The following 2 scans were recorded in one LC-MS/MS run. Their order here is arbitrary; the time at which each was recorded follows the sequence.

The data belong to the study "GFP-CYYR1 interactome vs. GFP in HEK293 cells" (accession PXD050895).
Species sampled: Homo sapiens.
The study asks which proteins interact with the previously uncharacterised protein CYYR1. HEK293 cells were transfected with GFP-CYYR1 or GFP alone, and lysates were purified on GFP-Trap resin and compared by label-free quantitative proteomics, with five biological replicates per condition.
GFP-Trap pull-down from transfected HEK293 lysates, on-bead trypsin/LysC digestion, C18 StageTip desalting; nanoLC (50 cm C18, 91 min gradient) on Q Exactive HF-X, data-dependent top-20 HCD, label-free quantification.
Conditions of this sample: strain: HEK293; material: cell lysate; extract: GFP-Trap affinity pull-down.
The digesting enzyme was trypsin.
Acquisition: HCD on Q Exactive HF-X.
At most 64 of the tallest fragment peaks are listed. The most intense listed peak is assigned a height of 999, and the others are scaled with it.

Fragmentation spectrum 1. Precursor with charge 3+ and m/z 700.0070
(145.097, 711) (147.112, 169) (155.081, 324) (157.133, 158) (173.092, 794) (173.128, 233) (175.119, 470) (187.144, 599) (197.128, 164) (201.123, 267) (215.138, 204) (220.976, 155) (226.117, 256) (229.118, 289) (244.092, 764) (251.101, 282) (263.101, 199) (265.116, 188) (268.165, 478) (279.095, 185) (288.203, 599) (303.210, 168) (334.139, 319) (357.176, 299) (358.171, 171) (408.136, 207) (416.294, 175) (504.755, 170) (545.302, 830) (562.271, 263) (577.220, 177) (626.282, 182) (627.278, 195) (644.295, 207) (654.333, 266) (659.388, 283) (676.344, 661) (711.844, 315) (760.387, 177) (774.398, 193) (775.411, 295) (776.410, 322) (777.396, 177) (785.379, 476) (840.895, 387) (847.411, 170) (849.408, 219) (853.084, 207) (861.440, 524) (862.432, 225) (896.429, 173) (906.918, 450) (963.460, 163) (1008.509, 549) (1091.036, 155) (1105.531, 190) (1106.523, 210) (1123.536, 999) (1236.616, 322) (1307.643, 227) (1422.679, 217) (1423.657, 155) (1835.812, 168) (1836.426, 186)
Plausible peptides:
  ATLDQFDAIDFSDNEIRK: confident
Fragment ions:
| m/z | ion |
|---|---|
| 1123.536 | y(9) |
| 173.092 | b(2) |
| 244.092 | internal DQ |
| 145.097 | a(2) |
| 187.144 | internal TL-28 |
| 1008.509 | y(8) |
| 861.440 | y(7) |
| 268.165 | b(3)-18 |
| 785.379 | y(13)^2 |
| 906.918 | y(15)^2 |
| 840.895 | y(14)-17^2 |
| 155.081 | b(2)-18 |
| 1236.616 | y(10) |
| 334.139 | internal FDA |
| 711.844 | y(12)^2 |
| 357.176 | internal LDQ |
| 229.118 | internal LD |
| 659.388 | y(5) |
| 201.123 | internal LD-28 |
| 654.333 | y(11)^2 |
| 562.271 | y(9)^2 |
| 1307.643 | y(11) |
| 849.408 | y(14)^2 |
| 1422.679 | y(12) |
| 215.138 | internal TL |
| 263.101 | internal FD |
| 774.398 | y(6) |
| 1105.531 | y(9)-18 |
| 416.294 | y(3) |
| 504.755 | y(8)^2 |
| 147.112 | y(1) |
| 303.210 | y(2) |
| 197.128 | internal TL-18 |
| 963.460 | y(16)^2 |
Retention time: 69.1 min

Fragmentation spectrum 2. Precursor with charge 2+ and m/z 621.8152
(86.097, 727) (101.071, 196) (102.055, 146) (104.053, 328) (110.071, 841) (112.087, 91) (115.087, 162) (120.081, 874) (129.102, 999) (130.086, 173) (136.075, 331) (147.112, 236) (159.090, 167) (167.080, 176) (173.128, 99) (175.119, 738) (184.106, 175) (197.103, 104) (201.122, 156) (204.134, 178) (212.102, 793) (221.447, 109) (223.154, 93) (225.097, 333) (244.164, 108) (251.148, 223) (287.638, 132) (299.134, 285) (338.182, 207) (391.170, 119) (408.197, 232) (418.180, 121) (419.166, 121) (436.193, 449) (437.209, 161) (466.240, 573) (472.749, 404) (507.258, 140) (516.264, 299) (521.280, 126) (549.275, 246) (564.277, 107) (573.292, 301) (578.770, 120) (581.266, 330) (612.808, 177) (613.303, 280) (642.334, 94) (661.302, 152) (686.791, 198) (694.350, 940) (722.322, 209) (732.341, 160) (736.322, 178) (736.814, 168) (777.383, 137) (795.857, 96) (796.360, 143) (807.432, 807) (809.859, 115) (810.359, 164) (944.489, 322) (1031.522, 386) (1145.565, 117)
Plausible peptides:
  PNSHILDQYR: confident
Fragment ions:
| m/z | ion |
|---|---|
| 694.350 | y(5) |
| 110.071 | imm(H) |
| 807.432 | y(6) |
| 212.102 | b(2) |
| 175.119 | y(1) |
| 86.097 | imm(L/I) |
| 466.240 | y(3) |
| 436.193 | b(4) |
| 472.749 | y(7)^2 |
| 1031.522 | y(8) |
| 225.097 | internal SH |
| 136.075 | imm(Y) |
| 581.266 | y(4) |
| 944.489 | y(7) |
| 573.292 | y(9)^2 |
| 516.264 | y(8)^2 |
| 299.134 | b(3) |
| 613.303 | p-17^2 |
| 549.275 | b(5) |
| 408.197 | a(4) |
| 251.148 | internal HI |
| 338.182 | y(2) |
| 101.071 | imm(Q) |
| 612.808 | p-18^2 |
| 184.106 | a(2) |
| 507.258 | y(8)-18^2 |
| 777.383 | b(7) |
| 521.280 | a(5) |
| 419.166 | b(4)-17 |
| 418.180 | b(4)-18 |
| 1145.565 | y(9) |
| 564.277 | y(9)-18^2 |
| 197.103 | internal SH-28 |
| 223.154 | internal HI-28 |
| 112.087 | imm(R-17) |
Retention time: 45.6 min